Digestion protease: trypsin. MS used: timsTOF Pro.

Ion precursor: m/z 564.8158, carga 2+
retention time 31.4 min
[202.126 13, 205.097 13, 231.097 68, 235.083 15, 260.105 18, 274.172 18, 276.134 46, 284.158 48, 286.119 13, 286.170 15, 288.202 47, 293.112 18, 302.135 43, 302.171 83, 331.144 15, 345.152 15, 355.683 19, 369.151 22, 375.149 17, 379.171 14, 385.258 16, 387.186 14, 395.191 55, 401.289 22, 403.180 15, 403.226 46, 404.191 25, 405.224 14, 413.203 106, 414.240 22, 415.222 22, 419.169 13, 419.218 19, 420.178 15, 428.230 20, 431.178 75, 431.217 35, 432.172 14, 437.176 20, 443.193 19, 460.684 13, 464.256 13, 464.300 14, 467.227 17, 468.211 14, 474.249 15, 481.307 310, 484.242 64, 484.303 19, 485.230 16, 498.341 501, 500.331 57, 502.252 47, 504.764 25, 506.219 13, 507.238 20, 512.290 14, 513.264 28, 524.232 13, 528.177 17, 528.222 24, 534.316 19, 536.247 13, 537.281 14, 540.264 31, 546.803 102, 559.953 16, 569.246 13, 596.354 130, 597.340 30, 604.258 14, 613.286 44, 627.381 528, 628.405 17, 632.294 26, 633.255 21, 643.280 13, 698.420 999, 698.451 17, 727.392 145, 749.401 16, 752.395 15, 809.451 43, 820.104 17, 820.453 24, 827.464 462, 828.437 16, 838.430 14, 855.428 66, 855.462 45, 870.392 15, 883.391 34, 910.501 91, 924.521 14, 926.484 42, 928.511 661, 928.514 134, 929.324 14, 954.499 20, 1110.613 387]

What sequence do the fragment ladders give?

Converting the precursor at m/z 564.8158 (2+) to neutral mass gives 1127.617 Da.

y series, C-terminal end first, starting from the mass of water plus a proton (19.018):
y2 288.202: +269.184 = possibly L/I + R
y3 401.289: +113.087 = L/I
y4 498.341: +97.052 = P
y5 627.381: +129.040 = E
y6 698.420: +71.039 = A
y7 827.464: +129.044 = E
y8 928.511: +101.047 = T
Remaining mass between the last y ion and MH+: 200.11 = possibly L/I + S, or T + V

For the b series, read from the N-terminus and start from a proton (1.007):
b(n) 302.171: +301.164 = a stretch that the mass alone does not identify
b(n) 431.217: +129.046 = E
b(n) 502.252: +71.035 = A

Putting the steps together: (200.11 Da)TEAEPL(269.184 Da). This is not a full sequence. Each L may be isoleucine.

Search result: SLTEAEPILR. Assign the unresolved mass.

Gap 200.11 -> SL (200.116)
Gap 269.184 -> LR (269.185)
Peptide mass: 1127.619 Da (calculated).

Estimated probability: 99%
Matched peaks: y2 +LR (288.202) | y3 +I (401.289) | y4 +P (498.341) | y5 +E (627.381) | y6 +A (698.420) | y7 +E (827.464) | y7(2+) (414.240) | y8 +T (928.511) | b3 +SLT (302.171) | b4 +E (431.217) | b5 +A (502.252) | y4-17 (481.307) | y7-18 (809.451) | y7-18(2+) (405.224) | y8-18 (910.501) | y9-18(2+) (512.290) | b3-18 (284.158) | b4-18 (413.203) | b5-18 (484.242) | b6-18 (613.286) | a3 (274.172) | int. TE (231.097) | int. TEA (302.135) | int. LTEA (415.222) | int. TEAE (431.178)
Looks chimeric with: GFAQMNPPIR/2 at m/z 565.79, with b2 (205.097) | b3 (276.134) | y3 (385.258) | b4 (404.191) | y5 (596.354) | y6 (727.392) | y8 (926.484)